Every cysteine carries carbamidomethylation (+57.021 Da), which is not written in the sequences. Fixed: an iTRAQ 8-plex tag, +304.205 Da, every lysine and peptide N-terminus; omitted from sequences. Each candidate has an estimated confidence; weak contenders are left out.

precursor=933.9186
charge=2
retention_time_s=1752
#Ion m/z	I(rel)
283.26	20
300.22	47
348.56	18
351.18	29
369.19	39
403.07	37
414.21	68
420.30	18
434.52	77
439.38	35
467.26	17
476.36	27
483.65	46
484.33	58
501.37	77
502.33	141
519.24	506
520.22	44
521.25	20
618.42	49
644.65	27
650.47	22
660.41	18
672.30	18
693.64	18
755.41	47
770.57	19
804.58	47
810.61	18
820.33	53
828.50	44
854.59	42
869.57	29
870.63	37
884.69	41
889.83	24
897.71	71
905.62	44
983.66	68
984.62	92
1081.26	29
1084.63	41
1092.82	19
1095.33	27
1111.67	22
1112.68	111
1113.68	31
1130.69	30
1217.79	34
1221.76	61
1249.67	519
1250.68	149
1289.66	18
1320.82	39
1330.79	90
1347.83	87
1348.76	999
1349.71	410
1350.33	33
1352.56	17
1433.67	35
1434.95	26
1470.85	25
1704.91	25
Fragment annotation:
mz,ion
519.24,y5
618.42,y6 +V
755.41,y7 +H
1433.67,y13
434.52,b1 +E
650.47,b3 +SE
854.59,b5 +GF
983.66,b6 +E
1112.68,b7 +E
1249.67,b8 +H
1348.76,b9 +V
501.37,y5-H2O
502.33,y5-NH3
1330.79,b9-H2O
1084.63,a7
1221.76,a8
1320.82,a9
520.22,y5 13C
1113.68,b7 13C
1250.68,b8 13C
1349.71,b9 13C
Matches:
1. ESEGFEEHVPSDNS [near certain]
Modified residues: only the fixed ones; Formula: C71[13C]7H115N20[15N]O32; Calculated mass: 1865.8222 Da; Share of listed intensity explained: 71%; Source protein: Protein yippee-like (Ypel5, A6HA10); Location: 108-121

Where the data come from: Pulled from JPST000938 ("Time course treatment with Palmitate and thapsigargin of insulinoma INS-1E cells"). The material is from Rattus rattus. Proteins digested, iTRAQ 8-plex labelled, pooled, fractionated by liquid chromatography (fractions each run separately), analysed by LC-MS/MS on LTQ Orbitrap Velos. The sample: material: INS-1E insulinoma cells; strain: INS-1E. Enzyme: trypsin. Precursors were fragmented using CID; instrument: LTQ Orbitrap Velos. Fragments were measured at unit resolution, so match them within 0.5 m/z.